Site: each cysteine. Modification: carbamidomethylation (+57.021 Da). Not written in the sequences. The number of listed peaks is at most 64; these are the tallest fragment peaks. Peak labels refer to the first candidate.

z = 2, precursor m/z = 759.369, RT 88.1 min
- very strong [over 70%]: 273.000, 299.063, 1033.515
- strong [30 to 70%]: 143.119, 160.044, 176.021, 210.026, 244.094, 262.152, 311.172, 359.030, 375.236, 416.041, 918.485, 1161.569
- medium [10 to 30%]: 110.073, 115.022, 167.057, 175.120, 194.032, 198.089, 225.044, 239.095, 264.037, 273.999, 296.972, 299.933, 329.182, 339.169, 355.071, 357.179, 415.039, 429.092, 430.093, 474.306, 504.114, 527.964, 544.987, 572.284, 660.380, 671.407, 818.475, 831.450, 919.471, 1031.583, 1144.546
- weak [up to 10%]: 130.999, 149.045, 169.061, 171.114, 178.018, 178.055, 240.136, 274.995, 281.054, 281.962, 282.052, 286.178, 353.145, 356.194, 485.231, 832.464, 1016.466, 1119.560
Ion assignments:
y1+ +R	175.120
y2+ +S	262.152
y3+ +I	375.236
y4+ +V	474.306
y5+ +W	660.380
y7+ +GN	831.450
y8+ +S	918.485
y9+ +D	1033.515
y10+ +Q	1161.569
b3+ +EGG	244.094
b4+ +I	357.179
y10-NH3+	1144.546
y10-H2O++	572.284
b2-H2O+	169.061
b4-H2O+	339.169
a4+	329.182
internal GGIQ	356.194
Leading candidate: EGGIQDSGNWVISR
Conf.: 0.99
Mods: none
Elemental formula: C64H100N20O23
Theoretical neutral mass: 1516.7270 Da
Explained intensity: 36%
Bond coverage: 10 of 13
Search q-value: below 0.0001
Neutral mass: 1516.723 Da
Residues whose order the peaks leave open: E1-G3, G8-N9

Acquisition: Enzyme used for proteolysis: trypsin. The instrument in this experiment was Q Exactive.